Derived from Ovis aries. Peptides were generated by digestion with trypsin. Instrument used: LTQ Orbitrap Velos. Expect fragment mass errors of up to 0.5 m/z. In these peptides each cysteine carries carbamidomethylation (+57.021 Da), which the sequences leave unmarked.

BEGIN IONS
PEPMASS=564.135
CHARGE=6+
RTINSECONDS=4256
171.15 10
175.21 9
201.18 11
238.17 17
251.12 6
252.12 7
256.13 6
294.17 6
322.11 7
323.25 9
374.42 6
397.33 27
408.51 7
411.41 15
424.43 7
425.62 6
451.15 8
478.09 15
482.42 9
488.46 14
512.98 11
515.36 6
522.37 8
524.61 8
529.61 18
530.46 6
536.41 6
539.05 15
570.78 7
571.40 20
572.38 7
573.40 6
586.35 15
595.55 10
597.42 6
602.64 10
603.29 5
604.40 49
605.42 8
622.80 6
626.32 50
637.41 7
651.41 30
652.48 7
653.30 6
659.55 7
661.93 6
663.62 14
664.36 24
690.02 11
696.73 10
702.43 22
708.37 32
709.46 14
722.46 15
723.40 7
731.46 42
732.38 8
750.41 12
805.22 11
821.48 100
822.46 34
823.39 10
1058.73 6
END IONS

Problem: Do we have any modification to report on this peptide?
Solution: No modification to report.

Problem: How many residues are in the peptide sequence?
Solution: It has 31 residues.

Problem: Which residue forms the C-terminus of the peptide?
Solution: Residue: lysine (K).

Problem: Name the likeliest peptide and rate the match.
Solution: AVGHLDDLPGTLSDLSDLHAHKLRVDPVNFK - 99%

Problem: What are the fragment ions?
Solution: 171.15 b2, 294.17 y2, 411.41 b8++, 488.46 b10++, 539.05 b11++, 586.35 y5-H2O or b12-H2O++, 595.55 b12++, 604.40 y5, 605.42 y5 M+1, 626.32 y16+++, 702.43 y6-NH3 or y18+++, 708.37 b7, 709.46 b7 M+1, 722.46 b21+++, 731.46 y19+++, 821.48 b8, 822.46 b8 M+1

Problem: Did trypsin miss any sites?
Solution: 2, on the C-terminal side of K22 and R24.

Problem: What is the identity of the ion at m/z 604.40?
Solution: mz=604.40; ion=y5; description=the last 5 residues (PVNFK), charge 1+

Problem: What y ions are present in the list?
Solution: y2, y5, y16 and y19.